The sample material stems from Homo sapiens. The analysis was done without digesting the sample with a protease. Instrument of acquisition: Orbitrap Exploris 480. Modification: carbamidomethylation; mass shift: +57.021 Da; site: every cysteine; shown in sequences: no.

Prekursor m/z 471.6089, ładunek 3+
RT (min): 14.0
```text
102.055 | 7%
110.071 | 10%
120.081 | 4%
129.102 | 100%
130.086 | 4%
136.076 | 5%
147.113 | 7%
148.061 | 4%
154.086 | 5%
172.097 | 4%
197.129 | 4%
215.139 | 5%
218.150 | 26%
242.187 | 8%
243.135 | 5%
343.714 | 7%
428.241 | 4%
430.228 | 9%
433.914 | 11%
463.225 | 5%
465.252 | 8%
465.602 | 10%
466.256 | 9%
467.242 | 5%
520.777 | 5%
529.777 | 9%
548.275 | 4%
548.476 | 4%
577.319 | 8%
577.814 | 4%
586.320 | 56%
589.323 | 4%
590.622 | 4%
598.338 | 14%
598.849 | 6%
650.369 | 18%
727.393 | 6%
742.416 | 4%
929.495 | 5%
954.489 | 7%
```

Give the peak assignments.
147.113 [y1+ +K]; 218.150 [y2+ +A]; 430.228 [y4+ +PD]; 343.714 [y6++ +KK]; 929.495 [y9+ +AGD]; 465.252 [y9++]; 529.777 [y10++ +E]; 586.320 [y11++ +L]; 650.369 [y12++ +K]; 433.914 [y12+++]; 242.187 [b2+ +LK]; 727.393 [b7+]; 598.338 [b11++]; 129.102 [y1-H2O+]; 130.086 [y1-NH3+]; 520.777 [y10-H2O++]; 577.319 [y11-H2O++]; 577.814 [y11-NH3++]; 465.602 [p-H2O+++]; 215.139 [int. LE-CO]; 243.135 [int. LE]; 102.055 [imm E]

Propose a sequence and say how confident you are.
{"LKLEAGDKKPDAK": "99%"}